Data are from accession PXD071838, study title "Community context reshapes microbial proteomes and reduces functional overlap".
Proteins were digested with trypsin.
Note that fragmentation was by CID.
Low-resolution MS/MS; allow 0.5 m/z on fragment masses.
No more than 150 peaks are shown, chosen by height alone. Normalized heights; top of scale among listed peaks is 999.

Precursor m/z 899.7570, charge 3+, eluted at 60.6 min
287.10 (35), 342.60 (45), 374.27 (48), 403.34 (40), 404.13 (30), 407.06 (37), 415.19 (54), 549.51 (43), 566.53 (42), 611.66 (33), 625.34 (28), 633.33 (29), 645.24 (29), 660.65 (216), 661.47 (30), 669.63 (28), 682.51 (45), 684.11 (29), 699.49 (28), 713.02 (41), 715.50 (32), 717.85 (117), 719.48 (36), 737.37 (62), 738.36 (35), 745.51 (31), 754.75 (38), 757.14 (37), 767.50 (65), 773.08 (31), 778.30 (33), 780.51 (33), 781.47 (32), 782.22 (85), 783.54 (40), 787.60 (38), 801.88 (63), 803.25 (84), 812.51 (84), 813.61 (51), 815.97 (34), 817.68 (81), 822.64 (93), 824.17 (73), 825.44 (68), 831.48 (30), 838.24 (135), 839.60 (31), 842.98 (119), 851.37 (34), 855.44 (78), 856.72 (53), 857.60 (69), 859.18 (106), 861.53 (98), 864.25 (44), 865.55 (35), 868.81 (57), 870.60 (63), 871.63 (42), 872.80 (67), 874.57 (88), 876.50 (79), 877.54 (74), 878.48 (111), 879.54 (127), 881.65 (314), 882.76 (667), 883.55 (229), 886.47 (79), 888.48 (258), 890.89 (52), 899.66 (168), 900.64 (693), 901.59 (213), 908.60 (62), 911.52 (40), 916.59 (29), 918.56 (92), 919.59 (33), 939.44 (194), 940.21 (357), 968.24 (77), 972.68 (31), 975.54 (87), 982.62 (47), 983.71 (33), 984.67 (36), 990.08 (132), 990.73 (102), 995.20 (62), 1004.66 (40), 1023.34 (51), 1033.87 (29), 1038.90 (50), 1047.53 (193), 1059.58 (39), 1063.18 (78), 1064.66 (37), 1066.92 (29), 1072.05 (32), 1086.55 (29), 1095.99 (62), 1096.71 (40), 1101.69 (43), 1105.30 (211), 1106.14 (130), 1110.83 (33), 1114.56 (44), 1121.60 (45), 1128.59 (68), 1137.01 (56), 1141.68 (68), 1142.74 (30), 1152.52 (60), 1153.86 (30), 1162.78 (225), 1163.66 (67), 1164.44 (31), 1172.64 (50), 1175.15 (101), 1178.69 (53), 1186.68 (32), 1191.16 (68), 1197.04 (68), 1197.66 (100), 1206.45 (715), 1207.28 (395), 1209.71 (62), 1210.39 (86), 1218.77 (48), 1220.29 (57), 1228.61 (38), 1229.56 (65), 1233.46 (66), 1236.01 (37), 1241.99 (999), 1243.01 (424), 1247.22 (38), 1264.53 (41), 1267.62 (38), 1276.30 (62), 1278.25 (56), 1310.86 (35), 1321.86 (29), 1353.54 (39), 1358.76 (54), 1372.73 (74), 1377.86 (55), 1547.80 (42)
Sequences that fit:
* SQASDDDTPM(ox)AELPKLTTFAANETK (99%)
Chemical formula: C113H181N29O45S | Calculated mass: 2696.2487 Da | Error: +0.2 ppm | Intensity explained: 28% | Bond coverage: 14 of 24 | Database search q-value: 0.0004 | Source protein: Ig-like domain (Group 3) (SAMN02745229_03264, A0A1M6C3D4) | Neutral mass: 2696.249 Da | Order not shown by the fragments: S1-Q2, P9-M10, L13-L16, A20-K25
Identified fragments: 633.33 is y6, 780.51 is y7, 881.65 is y8, 982.62 is y9, 717.85 is y13++, 782.22 is y14++, 817.68 is y15++, 939.44 is y17++, 990.08 is y18++, 1047.53 is y19++, 1105.30 is y20++, 1162.78 is y21++, 1206.45 is y22++, 1241.99 is y23++, 287.10 is b3, 374.27 is b4, 1264.53 is b12, 803.25 is b8-NH3, 660.65 is y18+++ or y12++, 983.71 is y9 M+1